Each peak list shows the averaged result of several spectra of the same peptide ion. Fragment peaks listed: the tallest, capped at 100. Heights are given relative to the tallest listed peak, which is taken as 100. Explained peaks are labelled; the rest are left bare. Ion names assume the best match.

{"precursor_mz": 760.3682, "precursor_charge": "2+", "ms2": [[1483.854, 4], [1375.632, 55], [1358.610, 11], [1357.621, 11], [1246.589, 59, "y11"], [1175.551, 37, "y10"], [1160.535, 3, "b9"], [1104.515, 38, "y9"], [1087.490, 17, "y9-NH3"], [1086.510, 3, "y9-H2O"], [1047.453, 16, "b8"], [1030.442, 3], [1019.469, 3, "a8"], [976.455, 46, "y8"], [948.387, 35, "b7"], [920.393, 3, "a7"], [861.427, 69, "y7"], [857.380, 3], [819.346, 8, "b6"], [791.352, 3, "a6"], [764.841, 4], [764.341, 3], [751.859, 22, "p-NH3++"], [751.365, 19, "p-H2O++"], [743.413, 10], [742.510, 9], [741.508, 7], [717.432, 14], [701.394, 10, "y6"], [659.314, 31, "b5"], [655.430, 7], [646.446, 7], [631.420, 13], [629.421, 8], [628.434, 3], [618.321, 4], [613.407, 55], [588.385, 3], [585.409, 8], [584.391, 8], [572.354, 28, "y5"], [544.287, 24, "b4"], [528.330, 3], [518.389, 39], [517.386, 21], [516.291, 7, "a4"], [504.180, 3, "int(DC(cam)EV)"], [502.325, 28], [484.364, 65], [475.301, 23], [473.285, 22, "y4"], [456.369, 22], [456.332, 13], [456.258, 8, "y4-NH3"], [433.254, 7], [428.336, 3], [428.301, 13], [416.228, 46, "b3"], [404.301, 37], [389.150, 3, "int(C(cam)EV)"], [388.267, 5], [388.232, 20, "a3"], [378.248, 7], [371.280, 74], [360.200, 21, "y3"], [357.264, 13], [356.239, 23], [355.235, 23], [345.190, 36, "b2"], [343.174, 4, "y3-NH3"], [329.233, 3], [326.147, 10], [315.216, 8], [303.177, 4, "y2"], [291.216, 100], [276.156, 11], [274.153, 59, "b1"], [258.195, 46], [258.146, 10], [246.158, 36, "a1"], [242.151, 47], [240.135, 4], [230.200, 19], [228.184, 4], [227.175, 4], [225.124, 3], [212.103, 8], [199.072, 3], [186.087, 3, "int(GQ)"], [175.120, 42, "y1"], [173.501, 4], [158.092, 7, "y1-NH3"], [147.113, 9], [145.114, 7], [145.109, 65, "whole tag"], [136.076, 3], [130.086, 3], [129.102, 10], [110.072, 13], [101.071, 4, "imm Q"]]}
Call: (itraq4)-EAAQDC(cam)EVLGQR
Confidence: secure
Runners-up: n/a
Molecular formula: C58[13C]3H102N19[15N]O23S; Calculated monoisotopic mass: 1518.7218 Da; Matched intensity: 46%; Bond coverage: 11 of 11

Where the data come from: Taxon: Plasmodium falciparum. The experiment used HCD for fragmentation.